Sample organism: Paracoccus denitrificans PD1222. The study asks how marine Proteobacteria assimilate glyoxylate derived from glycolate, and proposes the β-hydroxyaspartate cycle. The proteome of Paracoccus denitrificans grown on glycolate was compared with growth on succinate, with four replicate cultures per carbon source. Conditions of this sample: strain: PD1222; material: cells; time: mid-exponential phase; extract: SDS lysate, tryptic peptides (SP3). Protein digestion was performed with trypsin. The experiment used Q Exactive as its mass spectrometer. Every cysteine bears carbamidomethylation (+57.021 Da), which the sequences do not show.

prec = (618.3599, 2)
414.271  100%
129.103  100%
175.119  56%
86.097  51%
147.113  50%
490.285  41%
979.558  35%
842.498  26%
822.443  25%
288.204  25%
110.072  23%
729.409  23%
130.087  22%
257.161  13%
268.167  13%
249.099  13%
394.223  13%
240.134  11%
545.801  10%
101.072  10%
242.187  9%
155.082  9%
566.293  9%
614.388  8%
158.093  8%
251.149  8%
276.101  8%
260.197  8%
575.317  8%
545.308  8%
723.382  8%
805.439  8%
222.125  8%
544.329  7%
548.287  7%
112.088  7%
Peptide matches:
1) KQHIDTVPGLK (0.99)
PTMs: none
Elemental formula: C55H94N16O16
Theoretical neutral mass: 1234.7034 Da
Precursor mass error: +1.5 ppm
Share of listed intensity explained: 79%
Bond coverage: 8 of 10
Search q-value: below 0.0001
From protein: Phosphate ABC transporter substrate-binding protein, PhoT family (Pden_4330, A1BA50)
Protein positions: 288-298
Protein's organism: Paracoccus denitrificans
Fragment matches: 86.097 (imm(L/I)), 101.072 (imm(Q)), 110.072 (imm(H)), 129.103 (y1-H2O), 130.087 (y1-NH3), 147.113 (y1), 155.082 (internal PG), 240.134 (b2-NH3), 242.187 (y2-H2O), 251.149 (internal HI), 257.161 (b2), 260.197 (y2), 268.167 (internal PGL), 394.223 (b3), 414.271 (y4), 490.285 (y9++), 545.308 (b10++), 545.801 (y10-NH3++), 614.388 (y6), 723.382 (b6), 729.409 (y7), 822.443 (b7), 842.498 (y8), 979.558 (y9)